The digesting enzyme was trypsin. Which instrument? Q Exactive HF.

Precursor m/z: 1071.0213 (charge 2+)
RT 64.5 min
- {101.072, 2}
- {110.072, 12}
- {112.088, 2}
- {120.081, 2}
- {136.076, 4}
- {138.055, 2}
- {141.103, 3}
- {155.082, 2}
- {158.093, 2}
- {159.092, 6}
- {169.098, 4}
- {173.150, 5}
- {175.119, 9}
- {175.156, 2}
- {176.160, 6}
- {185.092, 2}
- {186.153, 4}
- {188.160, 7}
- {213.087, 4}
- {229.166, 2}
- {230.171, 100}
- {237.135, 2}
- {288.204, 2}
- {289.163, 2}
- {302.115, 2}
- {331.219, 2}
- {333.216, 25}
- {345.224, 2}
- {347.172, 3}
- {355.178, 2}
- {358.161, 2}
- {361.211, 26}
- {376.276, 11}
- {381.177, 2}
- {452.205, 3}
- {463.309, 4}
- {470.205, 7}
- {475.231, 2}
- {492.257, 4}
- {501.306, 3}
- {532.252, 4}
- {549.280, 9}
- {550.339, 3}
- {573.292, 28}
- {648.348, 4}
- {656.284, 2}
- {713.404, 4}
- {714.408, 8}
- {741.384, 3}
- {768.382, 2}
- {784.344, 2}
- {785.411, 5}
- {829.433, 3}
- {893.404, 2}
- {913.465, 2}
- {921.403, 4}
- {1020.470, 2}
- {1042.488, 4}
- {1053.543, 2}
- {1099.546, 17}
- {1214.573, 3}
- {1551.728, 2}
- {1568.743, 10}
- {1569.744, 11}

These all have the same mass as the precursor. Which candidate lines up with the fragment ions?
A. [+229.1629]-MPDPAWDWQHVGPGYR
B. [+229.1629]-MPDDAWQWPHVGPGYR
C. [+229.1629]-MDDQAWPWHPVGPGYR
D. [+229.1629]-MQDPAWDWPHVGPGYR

Best fit: A
b and y ions that find a matching peak: 13 for A, 8 for B, 5 for C and 6 for D.

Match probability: 99%
Fragment matches: 101.07: Q immonium, 110.07: H immonium, 112.09: R-NH3 immonium, 136.08: Y immonium, 141.10: internal-PA-CO, 155.08: internal-GP, 158.09: y1-NH3, 159.09: W immonium, 169.10: internal-PA, 175.12: y1, 185.09: internal-PD-CO, 213.09: internal-PD, 230.17: tag ion, 237.14: internal-HV, 302.12: internal-WD, 333.22: a1, 355.18: internal-PAW, 361.21: b1, 381.18: internal-PDPA, 452.21: internal-WQH, 470.21: internal-DPAW, 475.23: y4-NH3, 492.26: y4, 532.25: y5-NH3, 549.28: y5, 573.29: b3, 648.35: y6, 656.28: internal-PAWDW, 741.38: b5, 768.38: y7-NH3, 784.34: internal-PAWDWQ, 785.41: y7, 913.47: y8, 1042.49: b7, 1099.55: y9, 1214.57: y10, 1551.73: y13-NH3, 1568.74: y13, 1569.74: y13 M+1